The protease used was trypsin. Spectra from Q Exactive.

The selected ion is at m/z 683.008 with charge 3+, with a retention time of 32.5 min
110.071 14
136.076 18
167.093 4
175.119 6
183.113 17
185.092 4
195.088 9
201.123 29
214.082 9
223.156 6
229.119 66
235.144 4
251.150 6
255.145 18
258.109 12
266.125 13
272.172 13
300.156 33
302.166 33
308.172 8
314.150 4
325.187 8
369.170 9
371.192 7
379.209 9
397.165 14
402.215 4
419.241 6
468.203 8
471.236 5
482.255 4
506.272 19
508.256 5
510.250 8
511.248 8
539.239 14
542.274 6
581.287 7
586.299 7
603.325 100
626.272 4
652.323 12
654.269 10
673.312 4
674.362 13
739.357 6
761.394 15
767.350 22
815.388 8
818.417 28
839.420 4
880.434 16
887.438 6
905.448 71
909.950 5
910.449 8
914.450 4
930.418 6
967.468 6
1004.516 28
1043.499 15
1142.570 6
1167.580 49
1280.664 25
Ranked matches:
- LDAAMAGHIYVSGSAPSFPR (99%)
Monoisotopic mass: 2045.9993 Da | Share of listed intensity explained: 83% | Bond coverage: 16 of 19 | Neutral mass: 2046.002 Da | Residues whose order the peaks leave open: M5-H8
Identified fragments: 110.071 = imm. H, 136.076 = imm. Y, 167.093 = internal GH-CO, 175.119 = y1, 185.092 = internal PS, 195.088 = internal GH, 201.123 = a2, 223.156 = internal HI-CO, 229.119 = b2, 251.150 = internal HI, 255.145 = y2-NH3, 258.109 = internal DAA, 266.125 = internal AGH, 272.172 = y2, 300.156 = b3, 302.166 = y5²⁺, 308.172 = internal GHI, 371.192 = b4, 379.209 = internal AGHI, 397.165 = internal MAGH, 402.215 = y3-NH3, 419.241 = y3, 471.236 = internal GHIY, 506.272 = y4, 586.299 = y5-NH3, 603.325 = y5, 674.362 = y6, 739.357 = a8, 761.394 = y7, 767.350 = b8, 818.417 = y8, 880.434 = b9, 887.438 = y9-H2O, 905.448 = y9, 909.950 = y18²⁺, 910.449 = y18²⁺ 13C, 967.468 = y19²⁺, 1004.516 = y10, 1043.499 = b10, 1142.570 = b11, 1167.580 = y11, 1280.664 = y12